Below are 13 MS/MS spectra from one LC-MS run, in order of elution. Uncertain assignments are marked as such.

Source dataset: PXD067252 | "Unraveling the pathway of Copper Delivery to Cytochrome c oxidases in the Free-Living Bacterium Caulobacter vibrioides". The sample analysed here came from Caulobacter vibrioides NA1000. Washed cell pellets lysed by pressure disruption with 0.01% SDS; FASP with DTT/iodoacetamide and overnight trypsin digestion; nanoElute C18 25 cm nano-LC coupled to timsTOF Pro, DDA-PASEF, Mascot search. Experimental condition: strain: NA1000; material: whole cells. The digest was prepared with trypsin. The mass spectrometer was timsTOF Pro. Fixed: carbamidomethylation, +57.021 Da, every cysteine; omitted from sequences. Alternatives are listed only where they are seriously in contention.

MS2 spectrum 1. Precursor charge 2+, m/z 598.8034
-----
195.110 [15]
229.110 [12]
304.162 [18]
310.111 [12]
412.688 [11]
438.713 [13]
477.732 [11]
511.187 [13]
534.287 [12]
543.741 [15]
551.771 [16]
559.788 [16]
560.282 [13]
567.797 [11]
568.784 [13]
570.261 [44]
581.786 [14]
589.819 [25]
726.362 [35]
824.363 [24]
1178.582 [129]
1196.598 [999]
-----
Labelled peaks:
* 1196.598 = p
* 570.261 = y4
* 726.362 = y5
* 824.363 = y6-17
* 304.162 = y2
* 438.713 = b7-17^2+
* 534.287 = y8^2+
* 477.732 = y7^2+
* 412.688 = y6-17^2+
First choice: ELLDRHEER
Certainty: good

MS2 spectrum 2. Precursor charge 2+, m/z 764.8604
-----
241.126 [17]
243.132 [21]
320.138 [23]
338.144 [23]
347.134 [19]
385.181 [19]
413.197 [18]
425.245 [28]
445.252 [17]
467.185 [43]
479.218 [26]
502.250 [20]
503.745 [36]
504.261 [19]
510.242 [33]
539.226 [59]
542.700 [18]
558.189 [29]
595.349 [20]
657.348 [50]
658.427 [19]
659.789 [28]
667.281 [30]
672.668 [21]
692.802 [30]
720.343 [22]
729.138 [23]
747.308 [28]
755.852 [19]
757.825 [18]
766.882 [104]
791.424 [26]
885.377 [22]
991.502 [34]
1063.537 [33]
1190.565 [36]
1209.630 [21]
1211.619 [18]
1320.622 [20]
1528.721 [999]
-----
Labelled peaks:
* 1528.721 = p
* 467.185 = b4
* 991.502 = y9
* 667.281 = b6
* 791.424 = y7
* 320.138 = b3-18
* 338.144 = b3
* 885.377 = b8
* 1320.622 = y12
* 755.852 = p-18^2+
* 445.252 = y4
First choice: HAEEAEAFAQAQAR
Certainty: good

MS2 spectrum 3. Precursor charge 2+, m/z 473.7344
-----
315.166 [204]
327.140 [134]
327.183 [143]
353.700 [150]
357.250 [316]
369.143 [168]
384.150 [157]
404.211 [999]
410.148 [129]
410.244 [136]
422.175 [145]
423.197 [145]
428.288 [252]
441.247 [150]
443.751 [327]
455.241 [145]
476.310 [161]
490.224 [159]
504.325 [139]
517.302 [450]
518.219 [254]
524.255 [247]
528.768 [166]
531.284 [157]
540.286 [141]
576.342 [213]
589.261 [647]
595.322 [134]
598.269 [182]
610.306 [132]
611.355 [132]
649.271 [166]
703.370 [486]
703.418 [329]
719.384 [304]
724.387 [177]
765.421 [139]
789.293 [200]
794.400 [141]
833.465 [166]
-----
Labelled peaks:
* 404.211 = y4
* 703.370 = y6
* 517.302 = y5
* 315.166 = y3-18
First choice: DQWIAEGK
Certainty: good

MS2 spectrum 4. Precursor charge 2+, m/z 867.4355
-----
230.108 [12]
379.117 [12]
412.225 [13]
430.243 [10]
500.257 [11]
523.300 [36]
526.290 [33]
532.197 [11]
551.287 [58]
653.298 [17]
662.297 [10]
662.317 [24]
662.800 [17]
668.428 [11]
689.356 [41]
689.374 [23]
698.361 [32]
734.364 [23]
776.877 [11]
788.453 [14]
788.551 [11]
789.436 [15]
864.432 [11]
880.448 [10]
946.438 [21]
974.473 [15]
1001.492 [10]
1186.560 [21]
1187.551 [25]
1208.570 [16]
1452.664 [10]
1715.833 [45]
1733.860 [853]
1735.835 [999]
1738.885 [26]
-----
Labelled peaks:
* 1733.860 = p
* 689.356 = y6
* 526.290 = y5
* 734.364 = b5
* 946.438 = b7
* 1208.570 = b9
* 412.225 = y4-17
First choice: EVWYRPDVYPQGPK
Certainty: good

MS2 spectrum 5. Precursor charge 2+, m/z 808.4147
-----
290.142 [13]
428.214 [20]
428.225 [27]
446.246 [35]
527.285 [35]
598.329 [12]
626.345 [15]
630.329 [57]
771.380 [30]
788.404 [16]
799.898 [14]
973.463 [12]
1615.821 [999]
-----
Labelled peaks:
* 1615.821 = p
* 630.329 = y12^2+
* 446.246 = y3
* 527.285 = b6
* 771.380 = y7-17
* 428.214 = b5
* 788.404 = y7
* 626.345 = b7
* 799.898 = p-17^2+
* 290.142 = y2
* 973.463 = y9-17
First choice: AAVDAVVAMGVADRDR
Certainty: good

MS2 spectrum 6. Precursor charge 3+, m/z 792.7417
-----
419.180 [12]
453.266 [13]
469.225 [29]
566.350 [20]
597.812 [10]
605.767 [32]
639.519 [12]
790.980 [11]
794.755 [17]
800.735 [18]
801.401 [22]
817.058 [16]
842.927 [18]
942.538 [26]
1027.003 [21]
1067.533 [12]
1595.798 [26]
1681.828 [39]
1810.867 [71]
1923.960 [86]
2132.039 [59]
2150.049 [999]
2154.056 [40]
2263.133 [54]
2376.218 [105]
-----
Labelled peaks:
* 2150.049 = y21
* 2376.218 = p
* 1923.960 = y19
* 1810.867 = y18
* 2132.039 = y21-18
* 2263.133 = y22
* 1681.828 = y17
* 942.538 = y9
* 1027.003 = y20^2+
* 566.350 = b5
* 597.812 = y11^2+
First choice: ILPELESGASGQHDPSTAGLIQR
Certainty: good

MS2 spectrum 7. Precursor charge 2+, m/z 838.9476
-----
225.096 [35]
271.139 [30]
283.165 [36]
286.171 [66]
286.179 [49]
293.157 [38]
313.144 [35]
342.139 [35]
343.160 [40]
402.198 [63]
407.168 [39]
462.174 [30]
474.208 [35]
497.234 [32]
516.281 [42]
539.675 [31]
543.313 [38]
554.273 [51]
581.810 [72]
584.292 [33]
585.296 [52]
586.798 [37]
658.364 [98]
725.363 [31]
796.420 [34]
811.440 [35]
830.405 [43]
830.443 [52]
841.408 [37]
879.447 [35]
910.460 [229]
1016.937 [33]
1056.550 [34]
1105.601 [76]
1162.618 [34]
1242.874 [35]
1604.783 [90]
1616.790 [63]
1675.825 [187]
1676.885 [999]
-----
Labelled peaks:
* 1676.885 = p
* 658.364 = y5
* 1105.601 = y10
* 581.810 = y11^2+
* 402.198 = b4
* 830.443 = p-17^2+
* 1162.618 = y11
First choice: SLSNLGPGGVHSPLWR
Certainty: good

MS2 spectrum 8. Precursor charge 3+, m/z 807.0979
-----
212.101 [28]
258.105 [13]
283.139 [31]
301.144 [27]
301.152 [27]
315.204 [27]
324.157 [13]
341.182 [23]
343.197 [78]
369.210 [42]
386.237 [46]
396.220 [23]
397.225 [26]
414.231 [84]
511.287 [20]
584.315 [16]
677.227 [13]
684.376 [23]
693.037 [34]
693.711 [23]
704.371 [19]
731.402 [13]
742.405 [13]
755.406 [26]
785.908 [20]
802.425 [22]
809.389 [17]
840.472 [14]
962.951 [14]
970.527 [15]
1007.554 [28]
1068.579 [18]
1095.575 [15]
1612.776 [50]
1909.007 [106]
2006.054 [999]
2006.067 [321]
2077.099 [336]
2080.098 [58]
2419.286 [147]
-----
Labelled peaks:
* 2006.054 = y19
* 2077.099 = y20
* 2419.286 = p
* 1909.007 = y18
* 414.231 = b5
* 343.197 = b4
* 386.237 = a5
* 212.101 = b3-18
* 315.204 = a4
* 396.220 = b5-18
* 684.376 = y6
* 511.287 = b6
* 1068.579 = y10
* 1095.575 = y21^2+
* 840.472 = y8
* 324.157 = int. PPE
First choice: GTAIAPPELGHAVHVEVGGLQPNR
Certainty: good

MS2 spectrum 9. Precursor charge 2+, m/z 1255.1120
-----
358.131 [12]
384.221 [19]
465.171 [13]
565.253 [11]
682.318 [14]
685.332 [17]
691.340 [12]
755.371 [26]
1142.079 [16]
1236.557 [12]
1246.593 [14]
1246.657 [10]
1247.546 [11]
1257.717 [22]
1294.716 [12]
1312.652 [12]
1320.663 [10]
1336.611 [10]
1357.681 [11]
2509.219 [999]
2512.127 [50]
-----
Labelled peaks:
* 2509.219 = p
* 755.371 = b8
* 1246.593 = p-17^2+
* 358.131 = b4
First choice: NDGANVAIGGGVESISLVNAGGHMNR
Certainty: tentative

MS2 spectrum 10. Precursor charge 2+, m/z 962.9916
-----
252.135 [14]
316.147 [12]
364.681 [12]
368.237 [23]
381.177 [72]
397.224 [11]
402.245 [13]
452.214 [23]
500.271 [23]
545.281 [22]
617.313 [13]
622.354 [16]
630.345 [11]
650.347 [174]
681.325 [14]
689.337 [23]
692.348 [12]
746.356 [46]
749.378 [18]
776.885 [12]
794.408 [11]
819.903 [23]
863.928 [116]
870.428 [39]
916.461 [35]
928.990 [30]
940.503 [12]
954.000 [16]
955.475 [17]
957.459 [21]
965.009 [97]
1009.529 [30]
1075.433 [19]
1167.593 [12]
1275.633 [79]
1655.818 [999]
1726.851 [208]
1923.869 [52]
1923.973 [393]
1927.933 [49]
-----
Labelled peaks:
* 1655.818 = y16
* 1726.851 = y17
* 650.347 = b7
* 863.928 = y17^2+
* 1275.633 = y12
* 381.177 = int. PPGE
* 746.356 = y7
* 916.461 = y9
* 1009.529 = b10
* 689.337 = y6
* 819.903 = y16-17^2+
* 545.281 = y4
* 954.000 = p-18^2+
* 622.354 = a7
* 252.135 = int. PPG
First choice: VVAPPGEPYVAVGSGPSWR
Certainty: good

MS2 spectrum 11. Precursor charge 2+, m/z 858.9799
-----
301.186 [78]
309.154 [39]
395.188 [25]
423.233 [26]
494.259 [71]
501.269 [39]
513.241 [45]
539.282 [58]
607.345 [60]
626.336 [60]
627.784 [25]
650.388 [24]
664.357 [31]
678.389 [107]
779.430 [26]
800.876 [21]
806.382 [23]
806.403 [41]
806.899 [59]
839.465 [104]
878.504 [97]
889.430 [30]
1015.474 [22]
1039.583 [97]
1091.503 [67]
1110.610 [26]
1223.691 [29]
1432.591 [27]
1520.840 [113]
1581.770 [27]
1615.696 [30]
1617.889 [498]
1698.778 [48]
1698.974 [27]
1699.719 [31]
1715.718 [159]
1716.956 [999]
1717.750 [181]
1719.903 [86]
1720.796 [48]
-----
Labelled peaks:
* 1716.956 = p
* 1617.889 = y16
* 1520.840 = y15
* 678.389 = b7
* 839.465 = y8
* 878.504 = b9
* 1039.583 = y10
* 301.186 = y3
* 494.259 = b5
* 607.345 = b6
* 539.282 = int. PQIAE
* 501.269 = y5
* 1223.691 = y12
* 1110.610 = y11
* 650.388 = a7
First choice: VPPEALASIPQIAEPGK
Certainty: firm

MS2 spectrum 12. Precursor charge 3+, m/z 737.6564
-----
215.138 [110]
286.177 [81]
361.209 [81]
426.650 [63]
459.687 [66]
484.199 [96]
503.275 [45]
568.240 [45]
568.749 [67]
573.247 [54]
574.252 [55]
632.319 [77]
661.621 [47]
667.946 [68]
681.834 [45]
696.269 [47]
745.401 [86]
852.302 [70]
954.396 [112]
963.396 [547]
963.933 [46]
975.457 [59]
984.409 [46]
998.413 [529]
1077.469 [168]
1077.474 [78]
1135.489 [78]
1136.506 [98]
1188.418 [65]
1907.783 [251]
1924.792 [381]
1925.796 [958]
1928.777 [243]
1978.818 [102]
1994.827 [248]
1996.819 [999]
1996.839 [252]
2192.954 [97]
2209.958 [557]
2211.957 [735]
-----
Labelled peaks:
* 1925.796 = y16
* 963.396 = y16^2+
* 1907.783 = y16-18
* 1077.469 = y18^2+
* 954.396 = y16-18^2+
* 1135.489 = b11-17
* 984.409 = b17^2+
* 568.240 = b11-17^2+
First choice: GIDM(+15.99)AQQGTHPNHWCM(+15.99)APK
Certainty: tentative

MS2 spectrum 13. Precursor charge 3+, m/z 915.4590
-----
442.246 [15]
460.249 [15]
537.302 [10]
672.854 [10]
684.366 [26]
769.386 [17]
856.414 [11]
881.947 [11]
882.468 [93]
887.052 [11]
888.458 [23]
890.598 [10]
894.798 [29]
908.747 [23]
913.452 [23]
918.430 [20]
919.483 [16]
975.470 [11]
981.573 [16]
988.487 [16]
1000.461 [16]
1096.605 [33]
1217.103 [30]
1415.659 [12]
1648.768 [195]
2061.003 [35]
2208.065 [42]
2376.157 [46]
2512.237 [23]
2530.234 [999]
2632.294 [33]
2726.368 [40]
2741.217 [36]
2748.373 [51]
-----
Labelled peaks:
* 2530.234 = y24
* 1648.768 = y15
* 2376.157 = y22
* 2208.065 = y20
* 2061.003 = y19
* 1096.605 = b11
* 1217.103 = y23^2+
* 684.366 = b7
* 2512.237 = y24-18
* 769.386 = y7
* 981.573 = b10
* 988.487 = b19^2+
* 1000.461 = y10
* 460.249 = y4
* 442.246 = y4-18
* 856.414 = y8
* 537.302 = b6
First choice: ITPGPAFLLADPHIDWSGSPPDEGVR
Certainty: good